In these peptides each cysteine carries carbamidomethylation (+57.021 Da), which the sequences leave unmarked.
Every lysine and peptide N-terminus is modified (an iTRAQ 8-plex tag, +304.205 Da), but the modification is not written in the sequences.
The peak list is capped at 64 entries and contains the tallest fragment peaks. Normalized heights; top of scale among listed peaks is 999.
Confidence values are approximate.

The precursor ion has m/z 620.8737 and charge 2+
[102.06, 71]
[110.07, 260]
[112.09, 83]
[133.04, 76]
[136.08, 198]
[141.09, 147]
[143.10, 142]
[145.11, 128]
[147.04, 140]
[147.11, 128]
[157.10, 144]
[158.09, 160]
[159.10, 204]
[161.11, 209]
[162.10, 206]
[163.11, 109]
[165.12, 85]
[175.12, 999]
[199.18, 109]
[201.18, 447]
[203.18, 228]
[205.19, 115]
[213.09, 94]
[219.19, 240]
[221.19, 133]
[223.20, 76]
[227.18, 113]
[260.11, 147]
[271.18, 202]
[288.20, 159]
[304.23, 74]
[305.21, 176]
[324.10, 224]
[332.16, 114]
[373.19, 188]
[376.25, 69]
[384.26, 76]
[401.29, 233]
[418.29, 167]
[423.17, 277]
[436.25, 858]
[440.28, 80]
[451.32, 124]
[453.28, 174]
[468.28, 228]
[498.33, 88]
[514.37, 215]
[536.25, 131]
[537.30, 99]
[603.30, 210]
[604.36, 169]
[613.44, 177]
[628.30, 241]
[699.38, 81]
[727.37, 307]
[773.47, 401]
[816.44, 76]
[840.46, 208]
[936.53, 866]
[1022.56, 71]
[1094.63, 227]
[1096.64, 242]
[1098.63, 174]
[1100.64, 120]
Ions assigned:
175.12	y1
288.20	y2
401.29	y3
514.37	y4
613.44	y5
773.47	y6
468.28	b1
628.30	b2
727.37	b3
840.46	b4
158.09	y1-NH3
271.18	y2-NH3
384.26	y3-NH3
440.28	a1
699.38	a3
373.19	CVL internal
112.09	Imm-R-NH3
133.04	Imm-C(cam)
136.08	Imm-Y
305.21	tag ion
Putative peptide: YCVLLIR (very strong, 99%)
Mods: only the fixed ones | Chemical formula: C50[13C]7H97N14[15N]O13S | Calculated mass: 1239.7316 Da | Precursor error: +1.0 ppm | Share of listed intensity explained: 35% | Backbone bonds with an ion: 6 of 6 | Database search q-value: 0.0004 | From protein: Glycosyltransferase family 32 protein (PTTT1_LOCUS792, A0A8J9RYQ8) | Protein positions: 543-549 | Precursor neutral mass: 1239.733 Da | Residues whose order the peaks leave open: none

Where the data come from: The sample analysed here came from Phaeodactylum tricornutum. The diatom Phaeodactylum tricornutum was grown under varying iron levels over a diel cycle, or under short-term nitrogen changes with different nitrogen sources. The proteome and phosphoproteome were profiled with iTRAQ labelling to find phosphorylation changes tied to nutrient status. Recorded for this sample: material: cells. The sample was digested using trypsin. Instrument: LTQ Orbitrap Velos.